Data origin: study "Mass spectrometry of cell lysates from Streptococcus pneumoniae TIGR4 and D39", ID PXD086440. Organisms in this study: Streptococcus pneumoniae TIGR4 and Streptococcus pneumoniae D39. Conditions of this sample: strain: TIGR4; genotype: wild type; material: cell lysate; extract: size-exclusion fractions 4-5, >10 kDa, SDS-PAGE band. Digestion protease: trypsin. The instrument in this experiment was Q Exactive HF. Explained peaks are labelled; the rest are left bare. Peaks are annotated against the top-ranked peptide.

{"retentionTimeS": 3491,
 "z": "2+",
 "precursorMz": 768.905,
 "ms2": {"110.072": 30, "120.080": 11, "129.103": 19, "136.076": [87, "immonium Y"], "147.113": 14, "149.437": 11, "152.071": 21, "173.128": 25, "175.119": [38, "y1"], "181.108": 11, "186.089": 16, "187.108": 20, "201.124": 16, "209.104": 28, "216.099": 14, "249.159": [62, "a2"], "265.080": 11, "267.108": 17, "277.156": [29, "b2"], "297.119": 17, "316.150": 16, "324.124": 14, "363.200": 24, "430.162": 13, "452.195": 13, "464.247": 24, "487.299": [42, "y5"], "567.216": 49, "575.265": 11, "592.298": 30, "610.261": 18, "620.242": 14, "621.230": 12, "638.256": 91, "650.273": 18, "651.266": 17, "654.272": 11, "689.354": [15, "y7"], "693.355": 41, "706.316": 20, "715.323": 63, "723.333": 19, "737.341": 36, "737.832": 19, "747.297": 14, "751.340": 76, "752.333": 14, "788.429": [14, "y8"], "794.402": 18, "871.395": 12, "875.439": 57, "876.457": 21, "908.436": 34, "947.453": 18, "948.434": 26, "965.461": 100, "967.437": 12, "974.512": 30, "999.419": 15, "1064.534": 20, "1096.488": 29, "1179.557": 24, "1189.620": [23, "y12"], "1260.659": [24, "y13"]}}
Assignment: YIASQVSVSDAGALR
Estimated probability: 99%
Other possibilities: none
Modifications: none; Calculated mass: 1535.7944 Da; Share of listed intensity explained: 20%; Cleavages seen: 6 of 14; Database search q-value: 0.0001; From protein: Alanine--tRNA ligase (alaS, Q04JW5); Order not shown by the fragments: Y1-I2, S4-S7, S9-D10, A11-L14